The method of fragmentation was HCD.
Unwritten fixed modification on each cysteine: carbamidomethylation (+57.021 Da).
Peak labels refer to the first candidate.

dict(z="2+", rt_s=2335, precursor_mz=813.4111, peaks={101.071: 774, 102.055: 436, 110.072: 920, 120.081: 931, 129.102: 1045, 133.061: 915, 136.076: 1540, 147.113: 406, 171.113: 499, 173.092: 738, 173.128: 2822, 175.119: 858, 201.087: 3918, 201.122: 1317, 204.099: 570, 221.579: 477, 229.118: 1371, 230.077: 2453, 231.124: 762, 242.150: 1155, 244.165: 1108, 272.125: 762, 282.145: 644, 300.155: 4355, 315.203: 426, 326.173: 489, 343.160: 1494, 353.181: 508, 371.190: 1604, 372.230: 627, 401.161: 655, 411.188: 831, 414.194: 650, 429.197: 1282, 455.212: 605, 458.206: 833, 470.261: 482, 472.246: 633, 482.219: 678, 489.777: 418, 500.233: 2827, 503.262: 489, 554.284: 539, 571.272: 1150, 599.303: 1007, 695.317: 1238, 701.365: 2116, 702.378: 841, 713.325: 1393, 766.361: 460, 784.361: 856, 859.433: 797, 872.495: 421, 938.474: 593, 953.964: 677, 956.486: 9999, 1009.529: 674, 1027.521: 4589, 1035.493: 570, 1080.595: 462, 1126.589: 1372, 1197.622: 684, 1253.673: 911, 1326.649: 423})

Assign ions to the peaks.
imm E 102.055
y1-H2O 129.102
y1 147.113
int(AV) 171.113
a2 173.092
b2 201.087
int(EV-CO) 201.122
int(EV) 229.118
int(AVA) 242.150
y2 244.165
b3-H2O 282.145
b3 300.155
y3 315.203
int(PGTP) 353.181
int(EAVA) 371.190
b4-H2O 411.188
b4 429.197
int(PTMGA) 458.206
b5-H2O 482.219
b5 500.233
y5 503.262
b6 599.303
y7 701.365
y9 859.433
y10-H2O 938.474
y10 956.486
y11 1027.521
y12 1126.589
y13 1197.622

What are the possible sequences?
AEVEAVAPGTPTMGAPK [firm]